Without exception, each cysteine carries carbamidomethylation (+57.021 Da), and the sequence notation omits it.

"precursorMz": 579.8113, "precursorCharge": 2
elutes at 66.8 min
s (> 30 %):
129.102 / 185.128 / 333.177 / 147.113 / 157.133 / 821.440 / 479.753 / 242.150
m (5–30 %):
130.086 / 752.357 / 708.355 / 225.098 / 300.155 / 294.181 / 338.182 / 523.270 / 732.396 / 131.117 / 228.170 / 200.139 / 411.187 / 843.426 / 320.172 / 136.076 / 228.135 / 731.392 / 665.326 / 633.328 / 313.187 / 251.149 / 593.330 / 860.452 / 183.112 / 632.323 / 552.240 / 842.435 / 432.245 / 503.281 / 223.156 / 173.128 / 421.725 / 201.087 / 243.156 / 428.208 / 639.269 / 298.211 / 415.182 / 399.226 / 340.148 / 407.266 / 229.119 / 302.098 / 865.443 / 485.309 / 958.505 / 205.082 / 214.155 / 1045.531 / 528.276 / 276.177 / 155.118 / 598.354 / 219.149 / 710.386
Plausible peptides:
- ISHLDGELFK: confident
Calculated mass: 1157.6081 Da; Precursor mass error: -0.0 ppm; Source protein: Extra-cytoplasmic Solute Receptor (bug, Q1LP56); Taxon: Cupriavidus metallidurans; Measured neutral mass: 1157.608 Da; Residues whose order the peaks leave open: G6-E7
Ions assigned: 147.11 y1, 294.18 y2, 407.27 y3, 593.33 y5, 708.36 y6, 821.44 y7, 958.51 y8, 479.75 y8^2, 1045.53 y9, 523.27 y9^2, 338.18 b3, 752.36 b7, 865.44 b8, 129.10 y1-H2O, 130.09 y1-NH3, 183.11 b2-H2O, 320.17 b3-H2O, 173.13 a2, 300.16 internal-GEL, 302.10 internal-DGE, 415.18 internal-LDGE

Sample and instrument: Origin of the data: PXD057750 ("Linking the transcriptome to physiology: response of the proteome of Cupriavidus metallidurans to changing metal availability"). The biological material was derived from Cupriavidus metallidurans CH34. Experimental condition: medium: Tris-buffered mineral salt medium with sodium gluconate. Protein cleavage by trypsin. How were the spectra acquired? On Orbitrap Exploris 480, using HCD.